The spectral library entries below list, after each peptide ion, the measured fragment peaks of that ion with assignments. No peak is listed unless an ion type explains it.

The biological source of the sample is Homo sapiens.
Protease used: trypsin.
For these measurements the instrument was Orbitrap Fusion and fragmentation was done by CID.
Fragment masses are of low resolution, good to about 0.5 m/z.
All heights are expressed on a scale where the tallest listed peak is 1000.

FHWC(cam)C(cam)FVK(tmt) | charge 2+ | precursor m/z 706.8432
(1128.61 m/z, 1000) (y6),(285.11 m/z, 390) (b2),(942.52 m/z, 364) (y5),(376.25 m/z, 301) (y1),
(471.20 m/z, 288) (b3),(1037.43 m/z, 266) (b7),(697.78 m/z, 229) (precursor-H2O²⁺),(782.49 m/z, 205) (y4),
(633.38 m/z, 183) (y7²⁺),(564.79 m/z, 114) (y6²⁺),(475.33 m/z, 111) (y2),(791.32 m/z, 96) (b5),
(622.37 m/z, 89) (y3),(1129.58 m/z, 78) (y6 iso1),(938.45 m/z, 70) (b6),(631.21 m/z, 67) (b4),
(268.09 m/z, 66) (b2-NH3)
Estimated confidence: almost certain